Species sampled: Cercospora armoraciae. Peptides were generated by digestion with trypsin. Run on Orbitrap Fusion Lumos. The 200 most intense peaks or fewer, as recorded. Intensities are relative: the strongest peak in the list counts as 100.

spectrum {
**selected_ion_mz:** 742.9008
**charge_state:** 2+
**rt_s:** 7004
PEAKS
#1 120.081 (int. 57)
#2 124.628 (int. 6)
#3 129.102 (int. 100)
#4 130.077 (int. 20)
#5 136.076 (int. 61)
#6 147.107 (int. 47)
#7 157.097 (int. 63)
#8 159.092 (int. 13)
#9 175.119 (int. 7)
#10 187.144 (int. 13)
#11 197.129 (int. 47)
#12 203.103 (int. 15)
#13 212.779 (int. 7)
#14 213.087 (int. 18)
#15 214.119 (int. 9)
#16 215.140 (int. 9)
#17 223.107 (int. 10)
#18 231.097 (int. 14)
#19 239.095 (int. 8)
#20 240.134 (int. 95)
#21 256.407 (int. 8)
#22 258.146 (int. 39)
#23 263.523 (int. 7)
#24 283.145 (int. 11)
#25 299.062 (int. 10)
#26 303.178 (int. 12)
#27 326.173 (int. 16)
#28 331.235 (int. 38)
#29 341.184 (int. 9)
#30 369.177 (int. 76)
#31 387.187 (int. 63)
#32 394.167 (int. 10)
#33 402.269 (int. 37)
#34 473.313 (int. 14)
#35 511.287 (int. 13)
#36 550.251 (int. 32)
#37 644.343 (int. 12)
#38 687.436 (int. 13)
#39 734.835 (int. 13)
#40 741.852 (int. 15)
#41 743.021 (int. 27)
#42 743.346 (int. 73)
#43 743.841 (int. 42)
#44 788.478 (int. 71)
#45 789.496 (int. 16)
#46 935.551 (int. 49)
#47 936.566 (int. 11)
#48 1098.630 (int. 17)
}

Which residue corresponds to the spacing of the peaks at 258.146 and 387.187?
The difference is 129.041, which corresponds to glutamate (E), residue mass 129.043.

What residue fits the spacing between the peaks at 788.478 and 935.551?
Peak-to-peak difference 147.073; matches phenylalanine (F), residue mass 147.068.

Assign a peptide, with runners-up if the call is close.
[+43.0058]-LTEYFTTLAAAIK, 90%

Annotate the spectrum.
120.08 Imm-F
129.10 a1
136.08 Imm-Y
157.10 b1
187.14 TL-CO internal
197.13 TL-H2O internal
203.10 TT internal
213.09 TE-H2O internal
214.12 AAA internal
215.14 TL internal
231.10 TE internal
240.13 b2-H2O
258.15 b2
331.24 y3
369.18 b3-H2O
387.19 b3
402.27 y4
473.31 y5
550.25 b4
687.44 y7
788.48 y8
935.55 y9
1098.63 y10

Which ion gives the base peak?
At m/z 129.102: a1, corresponding to the first residue (L), charge 1+, minus CO.

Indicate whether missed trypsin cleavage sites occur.
There are none.

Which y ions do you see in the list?
y3, y4, y5, y7, y8, y9 and y10.

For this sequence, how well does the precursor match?
Theory gives m/z 742.9034; the error is then -3.5 ppm.